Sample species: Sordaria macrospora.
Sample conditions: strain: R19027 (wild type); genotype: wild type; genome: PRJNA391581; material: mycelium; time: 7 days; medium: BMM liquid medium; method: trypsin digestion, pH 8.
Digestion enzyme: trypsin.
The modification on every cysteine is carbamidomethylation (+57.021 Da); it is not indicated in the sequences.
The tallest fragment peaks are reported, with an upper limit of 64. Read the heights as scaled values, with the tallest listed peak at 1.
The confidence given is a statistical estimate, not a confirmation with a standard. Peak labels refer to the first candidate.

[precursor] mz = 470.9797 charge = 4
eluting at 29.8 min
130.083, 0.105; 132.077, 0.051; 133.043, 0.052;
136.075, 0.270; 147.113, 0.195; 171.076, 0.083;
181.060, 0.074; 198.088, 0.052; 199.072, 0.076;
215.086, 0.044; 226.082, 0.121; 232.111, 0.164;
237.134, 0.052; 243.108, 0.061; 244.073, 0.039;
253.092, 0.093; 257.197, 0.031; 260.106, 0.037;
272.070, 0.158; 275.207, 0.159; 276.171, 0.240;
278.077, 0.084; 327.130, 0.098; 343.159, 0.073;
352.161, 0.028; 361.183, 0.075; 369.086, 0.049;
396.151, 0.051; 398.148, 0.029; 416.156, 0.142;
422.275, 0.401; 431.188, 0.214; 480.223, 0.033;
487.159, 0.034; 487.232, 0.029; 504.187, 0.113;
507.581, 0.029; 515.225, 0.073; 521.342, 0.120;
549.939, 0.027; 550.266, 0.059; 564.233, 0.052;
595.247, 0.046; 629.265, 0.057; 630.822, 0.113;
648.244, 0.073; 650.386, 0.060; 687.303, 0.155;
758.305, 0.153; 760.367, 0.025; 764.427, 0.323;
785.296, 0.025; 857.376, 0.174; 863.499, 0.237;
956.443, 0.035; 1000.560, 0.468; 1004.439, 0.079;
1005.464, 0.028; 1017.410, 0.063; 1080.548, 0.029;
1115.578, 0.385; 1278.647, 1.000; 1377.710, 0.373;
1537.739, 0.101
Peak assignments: 147.113 = y1 +K, 275.207 = y2 +K, 422.275 = y3 +F, 521.342 = y4 +V, 650.386 = y5 +E, 764.427 = y6 +N, 863.499 = y7 +V, 1000.560 = y8 +H, 1115.578 = y9 +D, 1278.647 = y10 +Y, 1377.710 = y11 +V, 1537.739 = y12 +C, 504.187 = b4, 257.197 = y2-H2O, 630.822 = y10-H2O++, 760.367 = y12-H2O++, 198.088 = b2-H2O, 199.072 = b2-NH3, 327.130 = b3-NH3, 487.159 = b4-NH3, 232.111 = CV-CO internal, 237.134 = HV internal, 243.108 = NQ internal, 253.092 = DH internal, 260.106 = CV internal, 276.171 = FK internal, 343.159 = VNE internal, 352.161 = DHV internal, 416.156 = YDH internal, 480.223 = HVNE internal, 515.225 = VYDH internal, 133.043 = C(cam) immonium, 136.075 = Y immonium
Shortlist:
1. TNQCVYDHVNEVFKK (near certain, 99%)
Chemical formula: C82H125N23O26S
Theoretical neutral mass: 1879.8887 Da
Share of listed intensity explained: 71%
Backbone bonds with an ion: 12 of 14
Species: Sordaria macrospora
Stretches of unproven order: T1-Q3